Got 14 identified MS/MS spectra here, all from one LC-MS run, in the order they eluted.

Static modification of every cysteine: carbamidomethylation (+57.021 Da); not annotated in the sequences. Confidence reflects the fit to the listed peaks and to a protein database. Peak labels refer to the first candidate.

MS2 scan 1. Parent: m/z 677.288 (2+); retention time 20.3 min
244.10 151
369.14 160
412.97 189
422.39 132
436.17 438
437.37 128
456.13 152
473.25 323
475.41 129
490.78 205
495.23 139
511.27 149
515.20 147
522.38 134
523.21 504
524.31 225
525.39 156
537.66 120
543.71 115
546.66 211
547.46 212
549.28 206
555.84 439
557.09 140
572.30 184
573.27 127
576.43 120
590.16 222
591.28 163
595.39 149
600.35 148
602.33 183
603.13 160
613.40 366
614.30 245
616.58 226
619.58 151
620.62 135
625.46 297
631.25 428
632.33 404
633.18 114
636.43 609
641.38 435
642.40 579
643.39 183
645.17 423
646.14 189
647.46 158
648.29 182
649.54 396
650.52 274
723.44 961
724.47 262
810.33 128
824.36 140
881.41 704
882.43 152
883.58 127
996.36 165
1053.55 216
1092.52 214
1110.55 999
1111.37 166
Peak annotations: 436.17 -> y(3), 549.28 -> y(4), 636.43 -> y(5), 723.44 -> y(6), 824.36 -> y(7), 412.97 -> y(7)++, 881.41 -> y(8), 996.36 -> y(9), 1053.55 -> y(10), 1110.55 -> y(11), 555.84 -> y(11)++, 244.10 -> b(2), 473.25 -> b(5), 631.25 -> b(7), 1092.52 -> y(11)-H2O, 456.13 -> b(5)-NH3, 437.37 -> y(3) isotope, 724.47 -> y(6) isotope, 882.43 -> y(8) isotope, 1111.37 -> y(11) isotope
Best candidate: NEGGDGTSSLM[Oxidation]NR (almost certain)

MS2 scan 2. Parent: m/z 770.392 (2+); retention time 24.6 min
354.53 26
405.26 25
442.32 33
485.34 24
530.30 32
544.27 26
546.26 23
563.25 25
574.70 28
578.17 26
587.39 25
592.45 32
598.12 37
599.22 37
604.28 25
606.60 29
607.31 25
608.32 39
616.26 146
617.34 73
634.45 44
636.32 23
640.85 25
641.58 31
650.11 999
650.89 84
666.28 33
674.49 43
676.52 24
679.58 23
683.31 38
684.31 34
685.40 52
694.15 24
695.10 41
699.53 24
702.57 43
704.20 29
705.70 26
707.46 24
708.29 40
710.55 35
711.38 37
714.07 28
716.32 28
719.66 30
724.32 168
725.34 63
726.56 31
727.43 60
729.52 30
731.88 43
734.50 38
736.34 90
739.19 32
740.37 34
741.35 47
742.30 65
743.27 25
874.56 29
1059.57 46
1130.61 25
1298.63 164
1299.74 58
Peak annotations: 530.30 -> y(5), 587.39 -> y(6), 674.49 -> y(7), 874.56 -> y(9), 1059.57 -> y(11), 1130.61 -> y(12), 1298.63 -> y(14), 650.11 -> y(14)++, 666.28 -> b(7), 442.32 -> y(4)-NH3, 727.43 -> y(8)-H2O, 1299.74 -> y(14) isotope
Best candidate: LQPAANAEASGATNPK (almost certain)

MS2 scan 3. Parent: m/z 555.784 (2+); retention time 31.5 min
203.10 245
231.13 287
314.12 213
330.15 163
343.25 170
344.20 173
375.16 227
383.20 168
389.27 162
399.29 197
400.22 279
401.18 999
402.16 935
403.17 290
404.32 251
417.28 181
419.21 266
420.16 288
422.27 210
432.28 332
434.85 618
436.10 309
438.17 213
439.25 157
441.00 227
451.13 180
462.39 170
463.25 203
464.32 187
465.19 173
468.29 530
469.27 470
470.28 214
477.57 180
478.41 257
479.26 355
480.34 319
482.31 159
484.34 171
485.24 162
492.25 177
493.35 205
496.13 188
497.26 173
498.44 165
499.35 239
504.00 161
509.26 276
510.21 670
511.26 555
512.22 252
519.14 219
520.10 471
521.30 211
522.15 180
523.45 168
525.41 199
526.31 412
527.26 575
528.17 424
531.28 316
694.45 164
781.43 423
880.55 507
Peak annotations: 375.16 -> y(3), 432.28 -> y(4), 531.28 -> y(5), 694.45 -> y(6), 781.43 -> y(7), 880.55 -> y(8), 441.00 -> y(8)++, 231.13 -> b(2), 330.15 -> b(3), 417.28 -> b(4), 399.29 -> b(4)-H2O, 203.10 -> a(2), 389.27 -> a(4)
Best candidate: MVVSYVGNNK (highly likely)

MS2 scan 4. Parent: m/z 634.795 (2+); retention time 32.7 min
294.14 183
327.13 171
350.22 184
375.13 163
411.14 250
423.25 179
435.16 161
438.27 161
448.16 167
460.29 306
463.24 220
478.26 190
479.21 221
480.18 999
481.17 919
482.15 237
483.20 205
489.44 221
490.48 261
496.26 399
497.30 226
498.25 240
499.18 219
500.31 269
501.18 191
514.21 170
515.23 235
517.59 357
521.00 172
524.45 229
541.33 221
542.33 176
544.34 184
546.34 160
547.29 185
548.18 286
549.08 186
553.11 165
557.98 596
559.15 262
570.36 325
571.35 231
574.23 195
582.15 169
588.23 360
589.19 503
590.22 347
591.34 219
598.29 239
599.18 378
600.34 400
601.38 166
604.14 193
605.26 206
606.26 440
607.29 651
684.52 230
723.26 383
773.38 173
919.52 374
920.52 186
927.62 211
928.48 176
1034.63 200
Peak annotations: 294.14 -> y(2), 496.26 -> y(4), 723.26 -> y(6), 919.52 -> y(8), 460.29 -> y(8)++, 1034.63 -> y(9), 350.22 -> b(3), 546.34 -> b(5), 773.38 -> b(7), 478.26 -> y(4)-H2O, 479.21 -> y(4)-NH3, 920.52 -> y(8) isotope
Best candidate: FSDPVVQSDM[Oxidation]K (almost certain)

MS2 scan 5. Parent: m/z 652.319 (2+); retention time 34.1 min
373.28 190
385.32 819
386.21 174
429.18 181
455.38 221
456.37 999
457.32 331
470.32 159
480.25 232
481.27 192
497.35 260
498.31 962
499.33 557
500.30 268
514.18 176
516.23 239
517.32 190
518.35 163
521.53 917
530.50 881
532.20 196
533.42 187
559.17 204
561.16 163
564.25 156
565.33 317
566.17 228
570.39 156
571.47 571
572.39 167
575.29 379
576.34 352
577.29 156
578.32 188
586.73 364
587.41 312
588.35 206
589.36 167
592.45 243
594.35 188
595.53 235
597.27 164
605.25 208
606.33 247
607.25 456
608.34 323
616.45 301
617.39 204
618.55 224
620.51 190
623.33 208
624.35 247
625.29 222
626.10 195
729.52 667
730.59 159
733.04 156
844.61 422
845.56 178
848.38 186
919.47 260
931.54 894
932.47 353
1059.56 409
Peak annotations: 385.32 -> y(3), 456.37 -> y(4), 571.47 -> y(5), 729.52 -> y(7), 844.61 -> y(8), 931.54 -> y(9), 1059.56 -> y(10), 530.50 -> y(10)++, 373.28 -> b(3), 575.29 -> b(5), 848.38 -> b(8), 919.47 -> b(9), 386.21 -> y(3) isotope, 457.32 -> y(4) isotope, 572.39 -> y(5) isotope, 730.59 -> y(7) isotope, 845.56 -> y(8) isotope, 932.47 -> y(9) isotope
Best candidate: MLQSDSADAPLR (almost certain)

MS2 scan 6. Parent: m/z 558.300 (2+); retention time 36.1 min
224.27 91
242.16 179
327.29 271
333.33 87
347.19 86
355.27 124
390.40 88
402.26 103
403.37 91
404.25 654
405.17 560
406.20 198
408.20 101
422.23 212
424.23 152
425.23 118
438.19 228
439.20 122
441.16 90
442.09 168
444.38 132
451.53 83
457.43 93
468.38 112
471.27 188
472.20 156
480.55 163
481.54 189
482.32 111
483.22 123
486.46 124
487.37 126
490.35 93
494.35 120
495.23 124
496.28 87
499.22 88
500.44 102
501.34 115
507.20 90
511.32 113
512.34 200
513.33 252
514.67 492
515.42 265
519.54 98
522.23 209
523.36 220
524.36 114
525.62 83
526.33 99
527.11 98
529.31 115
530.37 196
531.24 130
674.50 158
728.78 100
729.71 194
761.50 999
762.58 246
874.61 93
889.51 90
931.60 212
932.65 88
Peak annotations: 674.50 -> y(6), 761.50 -> y(7), 874.61 -> y(8), 931.60 -> y(9), 514.67 -> y(10)++, 242.16 -> b(3), 355.27 -> b(4), 224.27 -> b(3)-H2O, 523.36 -> b(6)-H2O, 327.29 -> a(4), 762.58 -> y(7) isotope, 932.65 -> y(9) isotope
Best candidate: SPGISVEEAVK (almost certain)

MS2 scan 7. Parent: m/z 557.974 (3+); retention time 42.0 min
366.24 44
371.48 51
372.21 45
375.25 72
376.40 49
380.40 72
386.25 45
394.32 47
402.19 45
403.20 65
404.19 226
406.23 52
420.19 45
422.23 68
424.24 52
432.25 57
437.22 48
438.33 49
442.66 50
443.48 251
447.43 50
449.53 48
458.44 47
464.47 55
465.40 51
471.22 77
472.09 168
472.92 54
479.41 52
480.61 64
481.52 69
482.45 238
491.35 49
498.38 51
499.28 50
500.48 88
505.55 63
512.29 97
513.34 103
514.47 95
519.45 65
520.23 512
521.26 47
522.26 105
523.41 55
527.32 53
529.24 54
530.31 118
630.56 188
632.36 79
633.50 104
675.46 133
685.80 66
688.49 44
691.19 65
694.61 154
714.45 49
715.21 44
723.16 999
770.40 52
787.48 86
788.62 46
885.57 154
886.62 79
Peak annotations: 675.46 -> y(6), 885.57 -> y(8), 443.48 -> y(8)++, 630.56 -> y(11)++, 694.61 -> y(12)++, 723.16 -> y(13)++, 482.45 -> y(13)+++, 520.23 -> y(14)+++, 787.48 -> b(8), 886.62 -> y(8) isotope
Best candidate: GGLGQM[Oxidation]NIPILADKTK (almost certain)

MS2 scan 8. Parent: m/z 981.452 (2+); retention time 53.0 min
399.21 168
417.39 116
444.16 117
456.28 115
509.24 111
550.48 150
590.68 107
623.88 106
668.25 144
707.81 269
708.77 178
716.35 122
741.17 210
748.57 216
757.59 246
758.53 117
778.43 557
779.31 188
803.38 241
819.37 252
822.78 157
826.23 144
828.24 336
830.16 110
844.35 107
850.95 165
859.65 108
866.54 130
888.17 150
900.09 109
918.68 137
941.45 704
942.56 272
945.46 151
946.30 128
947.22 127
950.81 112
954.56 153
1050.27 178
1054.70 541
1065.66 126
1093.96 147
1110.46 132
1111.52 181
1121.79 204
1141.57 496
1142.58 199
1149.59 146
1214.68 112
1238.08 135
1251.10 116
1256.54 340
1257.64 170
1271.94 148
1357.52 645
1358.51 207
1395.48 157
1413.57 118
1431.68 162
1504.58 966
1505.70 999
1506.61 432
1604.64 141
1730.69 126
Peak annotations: 778.43 -> y(7), 941.45 -> y(8), 1054.70 -> y(9), 1141.57 -> y(10), 1256.54 -> y(11), 1357.52 -> y(12), 1504.58 -> y(13), 1413.57 -> b(13), 803.38 -> b(8)-H2O, 779.31 -> y(7) isotope, 942.56 -> y(8) isotope, 1142.58 -> y(10) isotope, 1257.64 -> y(11) isotope, 1358.51 -> y(12) isotope, 1505.70 -> y(13) isotope
Best candidate: IGTSVFTDSLYNDEDASK (highly likely)

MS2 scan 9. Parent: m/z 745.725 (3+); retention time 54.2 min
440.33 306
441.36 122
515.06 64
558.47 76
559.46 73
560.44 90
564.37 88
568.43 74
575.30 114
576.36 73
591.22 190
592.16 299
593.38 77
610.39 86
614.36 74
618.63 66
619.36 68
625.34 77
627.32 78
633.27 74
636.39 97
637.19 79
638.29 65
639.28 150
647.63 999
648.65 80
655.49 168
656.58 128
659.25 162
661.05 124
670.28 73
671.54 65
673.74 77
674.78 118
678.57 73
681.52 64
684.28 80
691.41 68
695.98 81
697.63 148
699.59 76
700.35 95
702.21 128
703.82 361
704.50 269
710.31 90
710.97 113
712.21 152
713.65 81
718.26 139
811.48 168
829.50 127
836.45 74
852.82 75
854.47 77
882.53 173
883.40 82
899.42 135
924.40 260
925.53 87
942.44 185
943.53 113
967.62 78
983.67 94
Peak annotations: 440.33 -> y(4), 568.43 -> y(5), 655.49 -> y(6), 882.53 -> y(8), 647.63 -> y(12)++, 703.82 -> y(13)++, 829.50 -> b(8), 942.44 -> b(9), 811.48 -> b(8)-H2O, 441.36 -> y(4) isotope, 883.40 -> y(8) isotope, 943.53 -> b(9) isotope
Best candidate: ATVDEDVVLPQSVNLSQPAPR (highly likely)

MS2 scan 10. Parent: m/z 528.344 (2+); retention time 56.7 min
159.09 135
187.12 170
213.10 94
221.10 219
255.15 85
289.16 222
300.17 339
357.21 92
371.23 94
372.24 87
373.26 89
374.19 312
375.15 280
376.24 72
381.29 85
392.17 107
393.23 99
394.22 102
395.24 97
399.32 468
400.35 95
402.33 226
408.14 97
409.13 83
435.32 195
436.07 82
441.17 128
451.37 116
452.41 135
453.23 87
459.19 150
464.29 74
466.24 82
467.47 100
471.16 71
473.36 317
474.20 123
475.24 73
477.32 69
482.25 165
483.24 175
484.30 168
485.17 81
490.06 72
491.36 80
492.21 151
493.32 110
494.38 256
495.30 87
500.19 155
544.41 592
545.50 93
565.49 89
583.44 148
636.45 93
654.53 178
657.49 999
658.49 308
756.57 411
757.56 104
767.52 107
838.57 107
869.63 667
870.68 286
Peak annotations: 289.16 -> y(3), 402.33 -> y(4), 473.36 -> y(5), 544.41 -> y(6), 657.49 -> y(7), 756.57 -> y(8), 869.63 -> y(9), 435.32 -> y(9)++, 187.12 -> b(2), 300.17 -> b(3), 399.32 -> b(4), 583.44 -> b(6), 654.53 -> b(7), 767.52 -> b(8), 838.57 -> b(9), 381.29 -> b(4)-H2O, 494.38 -> b(5)-H2O, 565.49 -> b(6)-H2O, 636.45 -> b(7)-H2O, 159.09 -> a(2), 371.23 -> a(4), 400.35 -> b(4) isotope, 474.20 -> y(5) isotope, 495.30 -> b(5)-H2O isotope, 545.50 -> y(6) isotope, 658.49 -> y(7) isotope, 757.56 -> y(8) isotope, 870.68 -> y(9) isotope
Best candidate: SVLVLAALAAK (almost certain)

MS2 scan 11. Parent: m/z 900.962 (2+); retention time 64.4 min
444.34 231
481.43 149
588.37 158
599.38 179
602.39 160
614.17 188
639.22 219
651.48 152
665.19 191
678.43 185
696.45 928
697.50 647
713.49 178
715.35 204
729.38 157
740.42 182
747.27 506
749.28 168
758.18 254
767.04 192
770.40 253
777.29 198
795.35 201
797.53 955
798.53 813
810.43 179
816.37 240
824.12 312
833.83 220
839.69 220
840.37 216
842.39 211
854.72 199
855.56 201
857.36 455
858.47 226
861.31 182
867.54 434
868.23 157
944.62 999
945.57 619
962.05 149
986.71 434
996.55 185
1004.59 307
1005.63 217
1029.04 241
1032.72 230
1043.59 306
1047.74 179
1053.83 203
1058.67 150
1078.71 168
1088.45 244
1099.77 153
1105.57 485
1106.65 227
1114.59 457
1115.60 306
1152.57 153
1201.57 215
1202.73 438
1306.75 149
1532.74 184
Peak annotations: 599.38 -> y(5), 696.45 -> y(6), 797.53 -> y(7), 944.62 -> y(8), 1114.59 -> y(10), 1201.57 -> y(11), 857.36 -> b(10), 1004.59 -> b(11), 1105.57 -> b(12), 1202.73 -> b(13), 678.43 -> y(6)-H2O, 858.47 -> b(10) isotope, 945.57 -> y(8) isotope, 1005.63 -> b(11) isotope, 1106.65 -> b(12) isotope, 1115.60 -> y(10) isotope
Best candidate: GLVSGGESGIFTPSFFAK (highly likely)

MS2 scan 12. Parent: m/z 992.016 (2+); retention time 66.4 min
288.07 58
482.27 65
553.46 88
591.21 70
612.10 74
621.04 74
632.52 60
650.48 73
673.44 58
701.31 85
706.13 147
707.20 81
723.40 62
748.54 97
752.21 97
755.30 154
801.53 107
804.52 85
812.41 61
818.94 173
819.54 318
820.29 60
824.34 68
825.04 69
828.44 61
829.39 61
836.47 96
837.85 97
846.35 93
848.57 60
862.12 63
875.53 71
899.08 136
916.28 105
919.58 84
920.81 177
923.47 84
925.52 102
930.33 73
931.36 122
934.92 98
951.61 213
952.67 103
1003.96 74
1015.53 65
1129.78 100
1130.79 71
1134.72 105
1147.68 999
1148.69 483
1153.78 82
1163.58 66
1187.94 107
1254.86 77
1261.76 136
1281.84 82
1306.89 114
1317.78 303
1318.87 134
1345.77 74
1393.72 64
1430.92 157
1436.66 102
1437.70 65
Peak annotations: 804.52 -> y(8), 951.61 -> y(9), 1147.68 -> y(11), 1317.78 -> y(13), 1430.92 -> y(14), 553.46 -> b(5), 723.40 -> b(7), 836.47 -> b(8), 1436.66 -> b(14), 650.48 -> y(13)-H2O++, 706.13 -> b(7)-NH3, 819.54 -> b(8)-NH3, 1015.53 -> b(10)-NH3, 707.20 -> b(7)-NH3 isotope, 952.67 -> y(9) isotope, 1148.69 -> y(11) isotope, 1318.87 -> y(13) isotope, 1437.70 -> b(14) isotope
Best candidate: AGM[Oxidation]NYLGLPVFGTVTEAVK (highly likely)

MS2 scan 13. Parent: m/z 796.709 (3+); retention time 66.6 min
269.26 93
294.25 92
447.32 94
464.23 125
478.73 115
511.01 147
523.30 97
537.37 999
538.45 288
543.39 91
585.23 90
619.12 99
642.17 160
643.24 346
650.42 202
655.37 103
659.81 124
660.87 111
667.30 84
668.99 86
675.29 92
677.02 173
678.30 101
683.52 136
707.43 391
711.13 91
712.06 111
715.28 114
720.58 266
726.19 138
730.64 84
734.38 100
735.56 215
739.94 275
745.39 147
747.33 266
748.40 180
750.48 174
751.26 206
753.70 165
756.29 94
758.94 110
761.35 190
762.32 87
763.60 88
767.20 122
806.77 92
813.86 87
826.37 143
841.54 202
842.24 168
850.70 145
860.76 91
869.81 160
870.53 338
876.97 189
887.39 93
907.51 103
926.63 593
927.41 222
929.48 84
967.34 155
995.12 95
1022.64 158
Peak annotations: 537.37 -> y(5), 650.42 -> y(6), 707.43 -> y(7), 655.37 -> y(12)++, 735.56 -> b(13)++, 841.54 -> b(15)++, 926.63 -> b(17)++, 538.45 -> y(5) isotope
Best candidate: EMAADNQMMGQFDLVGIPPAPR (highly likely)

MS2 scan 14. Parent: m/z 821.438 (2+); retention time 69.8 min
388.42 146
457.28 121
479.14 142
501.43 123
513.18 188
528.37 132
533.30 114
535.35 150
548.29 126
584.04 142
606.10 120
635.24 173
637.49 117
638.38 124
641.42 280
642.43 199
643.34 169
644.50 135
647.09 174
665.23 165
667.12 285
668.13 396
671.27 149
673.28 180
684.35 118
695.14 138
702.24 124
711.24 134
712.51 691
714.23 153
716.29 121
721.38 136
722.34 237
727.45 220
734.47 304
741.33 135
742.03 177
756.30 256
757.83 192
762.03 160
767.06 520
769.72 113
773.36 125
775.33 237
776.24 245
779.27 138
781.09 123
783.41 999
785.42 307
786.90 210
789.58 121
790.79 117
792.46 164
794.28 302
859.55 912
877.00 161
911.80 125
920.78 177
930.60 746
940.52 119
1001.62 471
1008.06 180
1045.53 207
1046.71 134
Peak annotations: 533.30 -> y(5), 859.55 -> y(9), 930.60 -> y(10), 1001.62 -> y(11), 501.43 -> y(11)++, 457.28 -> b(4), 528.37 -> b(5), 641.42 -> b(6), 712.51 -> b(7), 783.41 -> b(8)
Best candidate: [Acetyl]-SVVEAIAAPAASAIDSK (highly likely)

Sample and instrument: Sample origin: Trypanosoma cruzi Dm28c. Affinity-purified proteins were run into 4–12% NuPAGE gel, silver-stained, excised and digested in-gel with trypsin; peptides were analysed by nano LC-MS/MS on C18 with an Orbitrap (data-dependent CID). Protease for the digest: trypsin. Tandem mass spectra were obtained on LTQ Orbitrap XL ETD. Fragment tolerance: 0.5 m/z.